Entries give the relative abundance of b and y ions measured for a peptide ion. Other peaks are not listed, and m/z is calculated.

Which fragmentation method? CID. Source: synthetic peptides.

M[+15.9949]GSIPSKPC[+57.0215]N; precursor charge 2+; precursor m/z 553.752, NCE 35
205.064/100 [b2]
292.096/100 [b3]
351.666/50 [y6 2+]
359.184/70 [b7 2+]
390.144/80 [y3]
405.180/170 [b4]
408.208/20 [y7 2+]
487.725/60 [b9 2+]
502.233/20 [b5]
518.239/30 [y4]
605.271/20 [y5]
702.324/999 [y6]
717.360/40 [b7]
815.408/110 [y7]
902.440/20 [y8]
974.443/30 [b9]

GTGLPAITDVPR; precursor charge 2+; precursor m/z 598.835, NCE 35
216.098/20 [b3]
272.172/60 [y2]
329.182/190 [b4]
371.240/40 [y3]
426.235/10 [b5]
434.748/390 [y8 2+]
486.267/30 [y4]
491.290/10 [y9 2+]
497.272/20 [b6]
519.801/20 [y10 2+]
570.325/10 [y11 2+]
587.315/130 [y5]
610.356/30 [b7]
700.399/50 [y6]
711.404/10 [b8]
771.436/30 [y7]
826.430/20 [b9]
868.489/999 [y8]
925.499/40 [b10]

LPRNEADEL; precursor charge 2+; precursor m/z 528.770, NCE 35
211.144/20 [b2]
261.145/60 [y2]
341.188/20 [b6 2+]
367.245/30 [b3]
376.171/60 [y3]
398.701/360 [b7 2+]
447.209/20 [y4]
463.222/999 [b8 2+]
472.228/280 [y8 2+]
481.288/40 [b4]
610.331/80 [b5]
681.368/250 [b6]
690.294/20 [y6]
796.395/529 [b7]
846.395/30 [y7]
925.437/230 [b8]
943.448/60 [y8]

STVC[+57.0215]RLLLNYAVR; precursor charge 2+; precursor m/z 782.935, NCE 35
274.187/77 [y2]
345.224/108 [y3]
415.731/31 [b7 2+]
424.753/15 [y7 2+]
448.186/77 [b4]
472.273/31 [b8 2+]
481.295/15 [y8 2+]
508.288/292 [y4]
529.295/77 [b9 2+]
559.346/138 [y9 2+]
604.287/307 [b5]
610.826/230 [b10 2+]
622.331/630 [y5]
639.361/200 [y10 2+]
646.345/92 [b11 2+]
688.895/77 [y11 2+]
695.879/61 [b12 2+]
717.371/200 [b6]
735.415/845 [y6]
739.419/353 [y12 2+]
830.455/323 [b7]
848.499/753 [y7]
943.539/415 [b8]
961.583/999 [y8]
1057.582/400 [b9]
1117.684/15 [y9]
1220.646/184 [b10]
1291.683/369 [b11]
1390.751/784 [b12]

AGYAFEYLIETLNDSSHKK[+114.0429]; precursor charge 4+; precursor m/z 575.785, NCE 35
261.156/10 [y1]
292.129/40 [b3]
363.166/40 [b4]
381.863/20 [y9 3+]
389.251/10 [y2]
408.204/20 [y6 2+]
424.877/20 [y10 3+]
462.572/220 [y11 3+]
465.225/160 [y7 2+]
500.267/100 [y12 3+]
510.235/40 [b5]
521.767/160 [y8 2+]
554.621/100 [y13 3+]
613.342/10 [y4]
636.813/999 [y10 2+]
639.277/70 [b6]
646.658/250 [y15 3+]
670.337/80 [y16 3+]
693.355/819 [y11 2+]
700.374/20 [y5]
724.692/270 [y17 3+]
743.699/60 [y18 3+]
749.897/190 [y12 2+]
802.341/190 [b7]
815.401/10 [y6]
831.428/90 [y13 2+]
895.950/20 [y14 2+]
915.425/220 [b8]
929.444/20 [y7]
969.484/30 [y15 2+]
1005.002/10 [y16 2+]
1028.509/30 [b9]

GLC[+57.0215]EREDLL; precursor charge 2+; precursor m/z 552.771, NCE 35
171.113/10 [b2]
245.186/50 [y2]
308.647/20 [b5 2+]
331.143/40 [b3]
430.682/70 [b7 2+]
460.186/20 [b4]
467.719/370 [y7 2+]
487.224/999 [b8 2+]
489.255/20 [y4]
524.261/30 [y8 2+]
616.287/50 [b5]
645.357/60 [y5]
745.330/50 [b6]
774.399/90 [y6]
860.357/200 [b7]
934.430/110 [y7]
973.441/250 [b8]

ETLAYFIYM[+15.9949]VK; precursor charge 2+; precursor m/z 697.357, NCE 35
246.181/30 [y2]
344.182/30 [b3]
393.217/220 [y3]
415.219/90 [b4]
490.252/10 [y7 2+]
556.280/549 [y4]
578.282/160 [b5]
582.312/80 [y9 2+]
669.364/470 [y5]
725.350/70 [b6]
816.432/999 [y6]
838.435/150 [b7]
979.496/609 [y7]
1001.498/90 [b8]
1050.533/200 [y8]
1148.533/50 [b9]
1163.617/90 [y9]
1247.602/100 [b10]

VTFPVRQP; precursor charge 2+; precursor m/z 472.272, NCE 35
201.123/110 [b2]
298.679/80 [y5 2+]
348.192/30 [b3]
372.214/999 [y6 2+]
400.230/20 [y3]
422.737/20 [y7 2+]
445.245/20 [b4]
499.299/30 [y4]
544.313/10 [b5]
596.352/629 [y5]
743.420/300 [y6]
844.468/10 [y7]

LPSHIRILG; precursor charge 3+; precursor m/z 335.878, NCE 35
298.176/20 [b3]
302.207/20 [y3]
354.729/20 [y6 2+]
398.245/60 [y7 2+]
409.256/40 [b7 2+]
446.772/999 [y8 2+]
465.798/10 [b8 2+]

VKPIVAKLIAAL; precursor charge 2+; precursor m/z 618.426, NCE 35
203.139/20 [y2]
228.171/140 [b2]
274.176/20 [y3]
425.300/30 [b8 2+]
438.307/20 [b4]
481.842/30 [b9 2+]
500.344/20 [y5]
504.844/629 [y10 2+]
517.360/70 [b10 2+]
537.376/110 [b5]
552.879/260 [b11 2+]
568.892/90 [y11 2+]
608.413/40 [b6]
628.439/40 [y6]
699.476/70 [y7]
736.508/30 [b7]
798.545/100 [y8]
849.592/20 [b8]
911.629/20 [y9]
962.676/100 [b9]
1008.682/999 [y10]
1033.713/40 [b10]